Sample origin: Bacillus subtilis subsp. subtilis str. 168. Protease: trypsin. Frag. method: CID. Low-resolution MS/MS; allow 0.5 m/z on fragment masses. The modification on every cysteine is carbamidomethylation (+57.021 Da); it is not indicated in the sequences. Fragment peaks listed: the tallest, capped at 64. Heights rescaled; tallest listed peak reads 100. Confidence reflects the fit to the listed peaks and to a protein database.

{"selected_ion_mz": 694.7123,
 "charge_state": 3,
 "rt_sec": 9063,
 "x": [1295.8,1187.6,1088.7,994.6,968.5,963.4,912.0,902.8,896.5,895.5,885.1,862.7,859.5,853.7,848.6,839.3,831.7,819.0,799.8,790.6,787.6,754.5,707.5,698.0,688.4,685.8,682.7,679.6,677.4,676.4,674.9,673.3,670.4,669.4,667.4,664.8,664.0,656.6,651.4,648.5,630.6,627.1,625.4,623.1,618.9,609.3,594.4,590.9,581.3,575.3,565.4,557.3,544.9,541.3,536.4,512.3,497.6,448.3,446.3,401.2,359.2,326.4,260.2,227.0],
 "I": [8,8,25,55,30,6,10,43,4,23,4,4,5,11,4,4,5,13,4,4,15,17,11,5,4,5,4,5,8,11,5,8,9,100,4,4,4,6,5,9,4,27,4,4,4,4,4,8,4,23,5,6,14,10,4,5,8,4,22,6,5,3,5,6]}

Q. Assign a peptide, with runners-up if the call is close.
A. {"[+43.0058]-IERVQPEVWDVLESVIK": 0.85}

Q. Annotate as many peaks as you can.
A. [(669.4, "b(5)"), (994.6, "b(8)"), (902.8, "y(8) or b(15)-H2O^2"), (968.5, "b(16)^2"), (1088.7, "y(9)"), (895.5, "b(7)"), (575.3, "y(5)"), (446.3, "y(4)"), (754.5, "b(12)^2"), (787.6, "y(7)"), (544.9, "y(9)^2"), (819.0, "b(13)^2"), (853.7, "b(14)-H2O^2"), (707.5, "y(12)^2"), (541.3, "b(4)"), (912.0, "b(15)^2"), (648.5, "b(10)^2"), (497.6, "b(8)^2"), (1187.6, "y(10)"), (590.9, "b(9)^2"), (1295.8, "b(10)"), (557.3, "y(5)-H2O"), (359.2, "y(3)"), (698.0, "b(11)^2"), (651.4, "b(5)-H2O"), (260.2, "y(2)"), (594.4, "y(10)^2"), (862.7, "b(14)^2"), (448.3, "b(7)^2"), (896.5, "b(7)+i"), (688.4, "y(6)")]

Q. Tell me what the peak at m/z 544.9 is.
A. Peak m/z 544.9 -> y(9)^2: the last 9 residues (WDVLESVIK), charge 2+.

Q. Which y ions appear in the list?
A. y2, y3, y4, y5, y6, y7, y9, y10 and y12.

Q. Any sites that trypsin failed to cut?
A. Total missed: 1 (after R3).

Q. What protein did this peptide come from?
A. DNA-directed RNA polymerase subunit beta' (rpoC, P37871), residues 390 to 406.